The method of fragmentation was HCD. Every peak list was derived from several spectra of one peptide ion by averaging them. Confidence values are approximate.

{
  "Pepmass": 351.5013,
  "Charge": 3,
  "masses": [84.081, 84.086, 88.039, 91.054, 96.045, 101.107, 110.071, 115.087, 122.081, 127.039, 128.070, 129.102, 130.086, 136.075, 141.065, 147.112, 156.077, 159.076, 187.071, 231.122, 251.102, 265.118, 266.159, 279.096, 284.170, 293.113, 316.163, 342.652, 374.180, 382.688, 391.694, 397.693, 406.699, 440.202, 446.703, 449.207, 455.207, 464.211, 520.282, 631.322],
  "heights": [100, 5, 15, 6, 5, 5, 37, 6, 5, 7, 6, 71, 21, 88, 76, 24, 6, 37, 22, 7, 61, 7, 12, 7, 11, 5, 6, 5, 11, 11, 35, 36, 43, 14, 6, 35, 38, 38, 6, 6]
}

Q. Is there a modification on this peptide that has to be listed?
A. Yes, it has a hexose on K5.

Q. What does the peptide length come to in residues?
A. Peptide length = 7 residues.

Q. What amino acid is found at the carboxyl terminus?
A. The residue is lysine (K).

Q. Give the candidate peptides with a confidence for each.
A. {"ADYEK[Hex]HK": "high, 99%"}

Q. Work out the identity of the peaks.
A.
| m/z | ion |
|---|---|
| 84.081 | K-NH3 immonium |
| 88.039 | D immonium |
| 101.107 | K immonium |
| 110.071 | H immonium |
| 129.102 | y1-H2O |
| 130.086 | y1-NH3 |
| 136.075 | Y immonium |
| 147.112 | y1 |
| 159.076 | a2 |
| 187.071 | b2 |
| 266.159 | y2-H2O |
| 284.170 | y2 |